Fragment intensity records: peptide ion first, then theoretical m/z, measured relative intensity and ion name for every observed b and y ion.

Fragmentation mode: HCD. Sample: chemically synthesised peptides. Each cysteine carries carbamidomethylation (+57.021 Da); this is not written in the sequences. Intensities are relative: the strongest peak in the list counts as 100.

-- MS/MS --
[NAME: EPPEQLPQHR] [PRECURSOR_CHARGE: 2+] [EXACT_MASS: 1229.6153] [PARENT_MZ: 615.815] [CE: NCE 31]
n	MZ	I(rel)	assignment
1	175.119	13	y1
2	227.103	21	b2
3	312.178	9	y2
4	440.236	6	y3
5	502.767	31	y8²⁺
6	537.289	100	y4
7	551.294	44	y9²⁺
8	650.373	28	y5
9	694.341	1	b6
10	778.432	20	y6
11	907.474	11	y7
12	919.452	2	b8
13	1004.527	60	y8

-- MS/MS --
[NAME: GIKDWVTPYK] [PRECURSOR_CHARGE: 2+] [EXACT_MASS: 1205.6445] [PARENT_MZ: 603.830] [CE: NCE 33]
n	MZ	I(rel)	assignment
1	147.113	24	y1
2	171.113	7	b2
3	299.208	2	b3
4	310.176	19	y2
5	400.719	1	b7²⁺
6	407.229	100	y3
7	414.235	18	b4
8	449.245	1	b8²⁺
9	508.277	45	y4
10	518.777	46	y8²⁺
11	575.319	3	y9²⁺
12	600.314	6	b5
13	607.345	14	y5
14	699.382	7	b6
15	793.424	31	y6
16	800.430	12	b7
17	908.451	67	y7
18	1036.546	32	y8
19	1060.546	2	b9

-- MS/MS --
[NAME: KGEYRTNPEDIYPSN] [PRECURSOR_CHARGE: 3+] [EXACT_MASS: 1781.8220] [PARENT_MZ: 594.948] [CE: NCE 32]
n	MZ	I(rel)	assignment
1	133.061	21	y1
2	220.093	14	y2
3	315.166	1	b3
4	317.146	52	y3
5	425.214	2	b7²⁺
6	473.741	1	b8²⁺
7	480.209	3	y4
8	538.262	6	b9²⁺
9	595.775	100	b10²⁺
10	652.318	61	b11²⁺
11	653.307	6	y11²⁺
12	733.849	29	b12²⁺
13	734.839	4	y12²⁺
14	782.376	2	b13²⁺
15	825.892	2	b14²⁺
16	849.421	4	b7
17	1075.517	1	b9
18	1190.544	11	b10
19	1303.628	7	b11
20	1466.691	2	b12

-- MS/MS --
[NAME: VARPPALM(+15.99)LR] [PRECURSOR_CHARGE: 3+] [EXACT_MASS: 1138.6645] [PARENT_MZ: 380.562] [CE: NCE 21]
n	MZ	I(rel)	assignment
1	171.113	2	b2
2	212.637	1	b4²⁺
3	261.163	2	b5²⁺
4	274.665	3	y4²⁺
5	288.203	3	y2
6	296.682	5	b6²⁺
7	327.214	2	b3
8	353.224	1	b7²⁺
9	407.236	2	y7²⁺
10	424.267	2	b4
11	426.742	1	b8²⁺
12	435.238	9	y3
13	485.287	22	y8²⁺
14	520.805	100	y9²⁺
15	548.323	8	y4
16	592.357	9	b6
17	619.360	2	y5
18	705.441	1	b7
19	813.465	1	y7

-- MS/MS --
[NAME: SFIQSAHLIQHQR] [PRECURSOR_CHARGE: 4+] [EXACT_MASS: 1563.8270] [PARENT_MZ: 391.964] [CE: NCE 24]
n	MZ	I(rel)	assignment
1	147.417	4	y3³⁺
2	175.119	4	y1
3	220.622	3	y3²⁺
4	235.108	25	b2
5	303.178	7	y2
6	311.179	4	y7³⁺
7	334.858	3	y8³⁺
8	341.193	6	y5²⁺
9	363.869	3	y9³⁺
10	397.735	9	y6²⁺
11	406.555	6	y10³⁺
12	440.236	12	y3
13	444.249	27	y11³⁺
14	466.265	22	y7²⁺
15	501.783	15	y8²⁺
16	545.299	100	y9²⁺
17	568.295	18	y4
18	609.329	48	y10²⁺
19	665.871	4	y11²⁺
20	681.379	19	y5
21	794.463	10	y6
22	1002.559	3	y8

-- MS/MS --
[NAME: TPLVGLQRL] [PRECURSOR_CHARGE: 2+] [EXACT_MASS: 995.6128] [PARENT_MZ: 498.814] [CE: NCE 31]
n	MZ	I(rel)	assignment
1	199.108	27	b2
2	288.203	3	y2
3	312.192	34	b3
4	343.221	2	y6²⁺
5	411.260	10	b4
6	416.262	7	y3
7	433.266	3	b8²⁺
8	448.290	35	y8²⁺
9	529.346	5	y4
10	586.367	100	y5
11	685.436	82	y6
12	798.520	46	y7
13	895.572	5	y8

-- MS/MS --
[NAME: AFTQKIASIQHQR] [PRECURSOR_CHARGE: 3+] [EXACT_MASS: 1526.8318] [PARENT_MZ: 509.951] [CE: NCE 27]
n	MZ	I(rel)	assignment
1	175.119	9	y1
2	219.113	22	b2
3	303.178	6	y2
4	320.160	6	b3
5	341.193	6	y5²⁺
6	384.709	9	y6²⁺
7	420.228	6	y7²⁺
8	440.236	41	y3
9	476.770	19	y8²⁺
10	540.817	31	y9²⁺
11	568.295	34	y4
12	604.847	12	y10²⁺
13	655.370	100	y11²⁺
14	681.379	6	y5
15	689.398	3	b6
16	728.905	9	y12²⁺
17	760.435	3	b7
18	768.411	9	y6
19	839.448	19	y7
20	847.467	12	b8
21	952.532	6	y8
22	1080.627	3	y9

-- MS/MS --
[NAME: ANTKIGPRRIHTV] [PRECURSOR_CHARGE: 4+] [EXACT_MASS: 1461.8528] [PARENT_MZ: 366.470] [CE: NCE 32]
n	MZ	I(rel)	assignment
1	110.071	9	immonium H
2	118.086	7	y1
3	186.087	11	b2
4	219.134	11	y2
5	356.193	2	y3
6	391.243	1	y6²⁺
7	392.916	3	y10³⁺
8	415.583	7	b11³⁺
9	426.598	8	y11³⁺
10	439.770	3	y7²⁺
11	449.265	3	b12³⁺
12	464.613	1	y12³⁺
13	468.280	38	y8²⁺
14	469.277	6	y4
15	524.822	100	y9²⁺
16	588.870	69	y10²⁺
17	622.870	3	b11²⁺
18	625.378	1	y5
19	639.394	51	y11²⁺

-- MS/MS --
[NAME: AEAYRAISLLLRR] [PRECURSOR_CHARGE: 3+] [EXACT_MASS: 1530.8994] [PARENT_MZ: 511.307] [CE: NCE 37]
n	MZ	I(rel)	assignment
1	166.114	2	y2²⁺
2	175.119	100	y1
3	201.087	67	b2
4	222.656	4	y3²⁺
5	272.124	11	b3
6	279.198	11	y4²⁺
7	296.148	3	b5²⁺
8	331.220	6	y2
9	335.740	5	y5²⁺
10	379.256	10	y6²⁺
11	435.798	4	y7²⁺
12	444.304	20	y3
13	471.316	20	y8²⁺
14	557.388	12	y4
15	591.289	9	b5
16	662.326	12	b6
17	666.417	8	y11²⁺
18	679.401	4	b12²⁺
19	757.504	5	y6
20	775.410	5	b7
21	862.442	12	b8
22	975.526	8	b9

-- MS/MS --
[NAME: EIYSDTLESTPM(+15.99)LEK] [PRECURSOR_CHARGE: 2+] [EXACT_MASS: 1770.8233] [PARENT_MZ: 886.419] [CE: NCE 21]
n	MZ	I(rel)	assignment
1	147.113	12	y1
2	243.134	32	b2
3	276.155	10	y2
4	389.239	7	y3
5	406.197	15	b3
6	493.229	7	b4
7	536.275	2	y4
8	608.256	11	b5
9	633.328	82	y5
10	683.824	4	y12²⁺
11	709.304	30	b6
12	734.375	41	y6
13	765.356	61	y13²⁺
14	821.407	78	y7
15	821.898	2	y14²⁺
16	822.388	39	b7
17	950.450	100	y8
18	951.431	52	b8
19	1038.463	10	b9
20	1063.534	39	y9
21	1139.510	7	b10
22	1164.582	29	y10
23	1279.609	22	y11
24	1366.641	36	y12
25	1383.598	2	b12
26	1496.682	2	b13
27	1529.704	18	y13
28	1625.725	3	b14

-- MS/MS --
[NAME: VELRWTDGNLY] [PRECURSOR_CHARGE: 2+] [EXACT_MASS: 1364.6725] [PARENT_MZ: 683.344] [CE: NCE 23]
n	MZ	I(rel)	assignment
1	182.081	35	y1
2	229.118	17	b2
3	295.165	30	y2
4	342.202	2	b3
5	450.732	3	b7²⁺
6	479.243	3	b8²⁺
7	498.303	7	b4
8	536.265	69	b9²⁺
9	569.288	3	y9²⁺
10	581.257	3	y5
11	592.807	89	b10²⁺
12	682.304	3	y6
13	684.383	6	b5
14	785.430	16	b6
15	868.384	3	y7
16	900.457	13	b7
17	957.479	10	b8
18	1024.485	4	y8
19	1071.522	100	b9
20	1137.569	10	y9
21	1184.606	31	b10

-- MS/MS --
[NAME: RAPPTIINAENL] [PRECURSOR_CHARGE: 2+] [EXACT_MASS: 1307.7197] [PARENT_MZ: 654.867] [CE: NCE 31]
n	MZ	I(rel)	assignment
1	132.102	6	y1
2	246.145	27	y2
3	318.695	7	b6²⁺
4	325.198	2	b3
5	375.187	3	y3
6	375.237	25	b7²⁺
7	432.259	19	b8²⁺
8	446.225	2	y4
9	467.777	36	b9²⁺
10	523.299	22	b5
11	532.298	3	b10²⁺
12	560.267	2	y5
13	589.320	1	b11²⁺
14	636.383	100	b6
15	749.467	62	b7
16	863.510	40	b8
17	934.547	24	b9
18	1063.589	68	b10
19	1081.589	4	y10
20	1177.632	8	b11

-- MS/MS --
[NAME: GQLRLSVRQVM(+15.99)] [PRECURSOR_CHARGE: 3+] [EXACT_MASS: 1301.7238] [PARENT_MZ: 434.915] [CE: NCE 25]
n	MZ	I(rel)	assignment
1	166.053	26	y1
2	186.087	15	b2
3	228.140	2	b4²⁺
4	265.122	3	y2
5	328.198	1	b6²⁺
6	455.272	3	b4
7	455.783	6	b8²⁺
8	502.787	12	y8²⁺
9	519.812	20	b9²⁺
10	549.281	11	y4
11	559.329	100	y9²⁺
12	568.357	1	b5
13	569.346	50	b10²⁺
14	648.350	4	y5
15	655.389	3	b6
16	735.382	3	y6